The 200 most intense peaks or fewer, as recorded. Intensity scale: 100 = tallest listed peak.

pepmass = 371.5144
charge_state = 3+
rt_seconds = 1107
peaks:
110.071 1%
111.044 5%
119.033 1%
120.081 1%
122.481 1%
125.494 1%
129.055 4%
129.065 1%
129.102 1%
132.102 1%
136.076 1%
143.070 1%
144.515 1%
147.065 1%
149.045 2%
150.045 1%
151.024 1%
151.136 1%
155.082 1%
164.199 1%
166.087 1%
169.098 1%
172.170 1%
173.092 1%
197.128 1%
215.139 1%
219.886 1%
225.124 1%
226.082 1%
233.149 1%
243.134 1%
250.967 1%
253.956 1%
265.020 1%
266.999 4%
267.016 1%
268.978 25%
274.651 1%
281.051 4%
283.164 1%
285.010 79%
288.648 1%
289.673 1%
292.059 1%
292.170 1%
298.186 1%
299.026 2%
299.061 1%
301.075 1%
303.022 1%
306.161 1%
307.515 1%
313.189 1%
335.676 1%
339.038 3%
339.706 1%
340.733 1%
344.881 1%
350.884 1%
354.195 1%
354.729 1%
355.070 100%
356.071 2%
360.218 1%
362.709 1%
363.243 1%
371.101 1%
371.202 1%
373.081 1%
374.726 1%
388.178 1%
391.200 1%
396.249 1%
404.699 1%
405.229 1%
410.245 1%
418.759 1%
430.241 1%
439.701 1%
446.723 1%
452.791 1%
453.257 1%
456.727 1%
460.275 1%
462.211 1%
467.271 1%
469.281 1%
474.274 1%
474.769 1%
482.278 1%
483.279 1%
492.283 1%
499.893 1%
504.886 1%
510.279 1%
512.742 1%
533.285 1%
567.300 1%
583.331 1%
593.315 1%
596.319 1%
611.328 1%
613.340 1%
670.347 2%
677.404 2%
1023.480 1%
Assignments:
* 110.071 = immonium H
* 173.092 = a2
* 306.161 = y2
* 335.676 = y5(2+)
* 391.200 = y6-NH3(2+)
* 405.229 = y3
* 456.727 = y7(2+)
* 512.742 = y8-NH3(2+)
* 533.285 = y4
* 670.347 = y5
* 1023.480 = y8-H2O
Likeliest peptide: AENQHQVRM (90%)
Modified residues: none | Monoisotopic mass: 1111.5193 Da | Precursor mass error: +1.9 ppm | Explained intensity: 3% | Protein: Long-chain fatty acid transport protein 4 (SLC27A4, Q6P1M0) | Location: 349-357 | Taxon: Homo sapiens | Observed mass: 1111.521 Da | Order not fixed by the main ion series: A1-E2, N3-Q4, R8-M9

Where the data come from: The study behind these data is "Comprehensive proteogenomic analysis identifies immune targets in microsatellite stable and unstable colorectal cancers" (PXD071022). Organism(s): Homo sapiens. Sample details: material: primary tumor tissue (colon); clinical group: colorectal signet ring cell carcinoma; extract: HLA class I peptides (W6/32 immunoprecipitation). Take into account that no protease digestion was applied to these peptides. Data were collected on Orbitrap Ascend.